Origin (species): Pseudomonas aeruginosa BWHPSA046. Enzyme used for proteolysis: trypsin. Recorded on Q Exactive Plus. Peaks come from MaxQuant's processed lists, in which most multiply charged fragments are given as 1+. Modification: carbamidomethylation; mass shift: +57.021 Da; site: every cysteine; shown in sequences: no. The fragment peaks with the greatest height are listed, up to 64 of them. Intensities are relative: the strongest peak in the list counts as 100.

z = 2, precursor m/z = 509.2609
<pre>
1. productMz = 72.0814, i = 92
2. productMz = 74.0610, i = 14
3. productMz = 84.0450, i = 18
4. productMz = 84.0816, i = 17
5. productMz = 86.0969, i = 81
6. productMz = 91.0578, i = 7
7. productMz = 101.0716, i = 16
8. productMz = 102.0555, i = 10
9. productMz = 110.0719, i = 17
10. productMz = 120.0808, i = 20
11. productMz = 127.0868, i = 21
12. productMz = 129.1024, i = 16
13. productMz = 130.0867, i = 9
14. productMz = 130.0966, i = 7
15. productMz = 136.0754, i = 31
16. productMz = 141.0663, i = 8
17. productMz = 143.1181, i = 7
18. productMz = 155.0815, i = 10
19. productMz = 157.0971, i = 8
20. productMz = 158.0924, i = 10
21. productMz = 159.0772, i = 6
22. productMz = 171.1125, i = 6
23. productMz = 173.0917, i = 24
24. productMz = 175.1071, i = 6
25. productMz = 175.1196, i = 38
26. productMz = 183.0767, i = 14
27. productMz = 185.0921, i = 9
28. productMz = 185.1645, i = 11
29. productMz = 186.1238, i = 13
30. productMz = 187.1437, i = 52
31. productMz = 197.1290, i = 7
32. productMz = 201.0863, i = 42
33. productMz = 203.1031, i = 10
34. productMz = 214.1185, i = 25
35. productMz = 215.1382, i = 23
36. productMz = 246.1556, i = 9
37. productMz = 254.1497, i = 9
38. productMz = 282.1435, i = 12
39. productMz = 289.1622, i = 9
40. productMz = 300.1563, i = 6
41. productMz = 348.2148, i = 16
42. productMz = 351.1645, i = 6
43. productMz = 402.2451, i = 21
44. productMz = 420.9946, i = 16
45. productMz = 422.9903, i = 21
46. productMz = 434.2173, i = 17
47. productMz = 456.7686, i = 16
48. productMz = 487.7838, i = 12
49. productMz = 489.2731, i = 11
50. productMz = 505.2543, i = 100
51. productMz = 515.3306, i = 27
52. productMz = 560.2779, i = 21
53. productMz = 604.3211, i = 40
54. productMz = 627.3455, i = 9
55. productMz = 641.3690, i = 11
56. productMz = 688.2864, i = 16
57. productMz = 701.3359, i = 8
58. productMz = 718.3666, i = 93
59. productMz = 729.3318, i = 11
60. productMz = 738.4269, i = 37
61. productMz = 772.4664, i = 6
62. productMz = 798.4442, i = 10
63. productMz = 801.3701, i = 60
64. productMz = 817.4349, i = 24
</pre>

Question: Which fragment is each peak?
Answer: Imm-V = 72.08; Imm-E-H2O = 84.05; a1 = 102.06; y1-NH3 = 158.09; a2 = 173.09; y1 = 175.12; b2-H2O = 183.08; b2 = 201.09; b3-H2O = 282.14; b3 = 300.16; y3 = 434.22; y4 = 505.25; y5 = 604.32; y6-NH3 = 701.34; y6 = 718.37; y7 = 817.43

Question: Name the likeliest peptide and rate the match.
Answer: EAVNVACVR, probability 0.99

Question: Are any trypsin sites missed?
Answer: Zero.

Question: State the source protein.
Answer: Molybdopterin-synthase adenylyltransferase (F7R07_25825, A0A643EDQ0), residues 134 to 142 (shared; other genes: 3).